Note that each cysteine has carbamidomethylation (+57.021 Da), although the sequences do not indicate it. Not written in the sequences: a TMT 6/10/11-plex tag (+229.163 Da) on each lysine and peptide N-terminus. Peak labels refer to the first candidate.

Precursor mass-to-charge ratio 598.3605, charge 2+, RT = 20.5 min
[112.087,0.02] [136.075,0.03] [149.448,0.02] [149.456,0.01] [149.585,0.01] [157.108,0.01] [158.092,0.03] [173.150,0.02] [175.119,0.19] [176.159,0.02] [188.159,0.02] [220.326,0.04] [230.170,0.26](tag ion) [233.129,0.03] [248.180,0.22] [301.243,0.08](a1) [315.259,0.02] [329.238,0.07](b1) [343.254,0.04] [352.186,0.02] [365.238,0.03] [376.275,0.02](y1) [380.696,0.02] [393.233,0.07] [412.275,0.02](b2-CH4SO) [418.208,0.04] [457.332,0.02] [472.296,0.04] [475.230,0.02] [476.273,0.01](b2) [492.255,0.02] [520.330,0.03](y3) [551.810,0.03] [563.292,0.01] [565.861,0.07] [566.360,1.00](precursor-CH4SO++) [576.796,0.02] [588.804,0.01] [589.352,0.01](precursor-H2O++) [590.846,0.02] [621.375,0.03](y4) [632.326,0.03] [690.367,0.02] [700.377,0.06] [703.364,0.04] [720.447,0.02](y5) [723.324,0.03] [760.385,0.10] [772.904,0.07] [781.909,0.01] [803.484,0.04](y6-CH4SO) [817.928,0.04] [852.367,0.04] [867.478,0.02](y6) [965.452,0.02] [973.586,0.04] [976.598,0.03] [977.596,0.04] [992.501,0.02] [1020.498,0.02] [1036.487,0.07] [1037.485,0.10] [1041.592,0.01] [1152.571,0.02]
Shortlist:
#1 VM(ox)VTSGK | 0.90
Modifications: oxidation on M2; Molecular formula: C46[13C]8H96N10[15N]2O15S; Calculated mass: 1194.7048 Da; Precursor error: +1.4 ppm; Protein: Large ribosomal subunit protein uL24 (rplX, A0A6P1ZGQ6); Species: Oceanidesulfovibrio marinus
Looks chimeric with: LECAGPYR (2+, m/z 597.81): y1 175.119, b2 472.296, y4 492.255, y5 563.292, b3 632.326, b4 703.364, y6 723.324, b5 760.385, y7 852.367, b7 1020.498

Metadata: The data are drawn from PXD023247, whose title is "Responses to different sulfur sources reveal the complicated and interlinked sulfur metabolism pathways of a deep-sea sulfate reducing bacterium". The sample was prepared from Oceanidesulfovibrio marinus. The proteins had been digested by trypsin. Instrument: Q Exactive Plus; fragmentation: HCD.